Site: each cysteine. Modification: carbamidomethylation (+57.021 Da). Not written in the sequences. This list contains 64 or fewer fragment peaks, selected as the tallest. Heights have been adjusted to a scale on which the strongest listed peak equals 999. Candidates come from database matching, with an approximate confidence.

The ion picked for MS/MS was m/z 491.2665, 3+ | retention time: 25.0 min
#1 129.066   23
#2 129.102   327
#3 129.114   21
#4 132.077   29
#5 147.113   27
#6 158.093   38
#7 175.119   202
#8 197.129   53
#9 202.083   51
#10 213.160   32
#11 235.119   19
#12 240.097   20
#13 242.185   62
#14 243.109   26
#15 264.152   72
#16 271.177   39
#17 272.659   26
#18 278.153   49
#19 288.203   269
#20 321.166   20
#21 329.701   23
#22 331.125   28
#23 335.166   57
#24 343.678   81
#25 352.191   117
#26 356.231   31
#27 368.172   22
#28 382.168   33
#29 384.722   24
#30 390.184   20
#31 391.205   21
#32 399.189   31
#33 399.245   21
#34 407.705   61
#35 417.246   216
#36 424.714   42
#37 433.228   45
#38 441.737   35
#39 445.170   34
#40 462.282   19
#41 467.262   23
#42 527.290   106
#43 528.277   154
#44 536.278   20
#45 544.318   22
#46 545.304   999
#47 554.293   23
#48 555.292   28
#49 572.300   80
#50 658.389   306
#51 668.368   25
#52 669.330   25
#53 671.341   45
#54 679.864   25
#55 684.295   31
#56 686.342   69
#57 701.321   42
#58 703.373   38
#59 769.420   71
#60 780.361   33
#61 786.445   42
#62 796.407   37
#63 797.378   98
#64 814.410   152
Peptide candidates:
1. LKNSENQIQELR 99%
Formula: C61H106N20O22 | Theoretical neutral mass: 1470.7791 Da | Mass error: -0.9 ppm | Intensity explained: 75% | Bonds covered: 10 of 11 | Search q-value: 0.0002 | Taxon: Dicentrarchus labrax | Order not fixed by the main ion series: S4-E5
Fragment annotation: imm(R) at 129.114, y1-NH3 at 158.093, y1 at 175.119, internal NS at 202.083, b2 at 242.185, internal NQ at 243.109, y4-H2O++ at 264.152, y2-NH3 at 271.177, y2 at 288.203, y5++ at 329.701, internal NSE at 331.125, b6-NH3++ at 335.166, b6++ at 343.678, b3 at 356.231, y6-H2O++ at 384.722, b7-NH3++ at 399.189, b7++ at 407.705, y3 at 417.246, y7-H2O++ at 441.737, internal NSEN at 445.170, y4-H2O at 527.290, b9++ at 528.277, y4 at 545.304, b5-H2O at 554.293, b5 at 572.300, y5 at 658.389, b6-NH3 at 669.330, y11-NH3++ at 671.341, y11++ at 679.864, b6 at 686.342, y6-NH3 at 769.420, y6 at 786.445, b7-H2O at 796.407, b7-NH3 at 797.378, b7 at 814.410

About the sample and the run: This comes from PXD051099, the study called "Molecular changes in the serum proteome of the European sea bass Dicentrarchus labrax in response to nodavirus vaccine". The analysed material came from Dicentrarchus labrax. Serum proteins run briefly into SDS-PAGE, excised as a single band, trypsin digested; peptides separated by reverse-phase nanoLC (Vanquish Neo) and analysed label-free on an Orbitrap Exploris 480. Experimental condition: material: blood serum. Cleavage enzyme: trypsin. The experiment used Orbitrap Exploris 480 as its mass spectrometer.